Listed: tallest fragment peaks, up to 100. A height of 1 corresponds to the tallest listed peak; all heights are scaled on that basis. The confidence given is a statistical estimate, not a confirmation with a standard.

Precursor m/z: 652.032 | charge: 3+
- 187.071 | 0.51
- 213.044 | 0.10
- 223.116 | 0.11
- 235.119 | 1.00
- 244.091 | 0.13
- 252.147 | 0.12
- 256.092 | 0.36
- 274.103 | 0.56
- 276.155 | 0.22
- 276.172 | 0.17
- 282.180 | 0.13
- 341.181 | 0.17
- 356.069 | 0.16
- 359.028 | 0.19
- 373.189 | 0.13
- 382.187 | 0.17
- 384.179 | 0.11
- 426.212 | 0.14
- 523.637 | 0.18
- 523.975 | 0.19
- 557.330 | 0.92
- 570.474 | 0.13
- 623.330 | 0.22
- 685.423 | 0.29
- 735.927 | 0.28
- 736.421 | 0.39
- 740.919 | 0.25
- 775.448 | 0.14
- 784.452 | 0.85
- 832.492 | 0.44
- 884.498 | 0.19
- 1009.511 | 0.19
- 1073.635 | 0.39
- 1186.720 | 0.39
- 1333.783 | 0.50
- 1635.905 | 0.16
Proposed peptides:
- GESIPHFLGAIFKPALEK (99%)
Chemical formula: C93H144N22O24
Calculated mass: 1953.0724 Da
Backbone bonds with an ion: 12 of 17
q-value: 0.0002
Source protein: Phosphate acyltransferase (plsX, Q8KAP3)
Organism: Chlorobaculum tepidum
Precursor neutral mass: 1953.074 Da
Stretches of unproven order: G1-E2, G9-A10, P14-L16, E17-K18
Fragment assignments:
235.119,int. PH
557.330,y5
784.452,y14^2
274.103,b3
187.071,b2
1333.783,y12
832.492,y7
1073.635,y10
1186.720,y11
256.092,b3-H2O
685.423,y6
735.927,y13^2
623.330,int. PHFLGA
276.155,y2
1009.511,b10
276.172,int. FK
382.187,int. PHF
775.448,y14-H2O^2
282.180,int. PAL

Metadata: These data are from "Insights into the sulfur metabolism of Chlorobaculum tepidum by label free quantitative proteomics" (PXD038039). Species of origin: Chlorobaculum tepidum TLS. Sample details: material: whole cell lysate; time: 40 hours post incubation. Proteolysis: trypsin. Note that fragmentation was by HCD.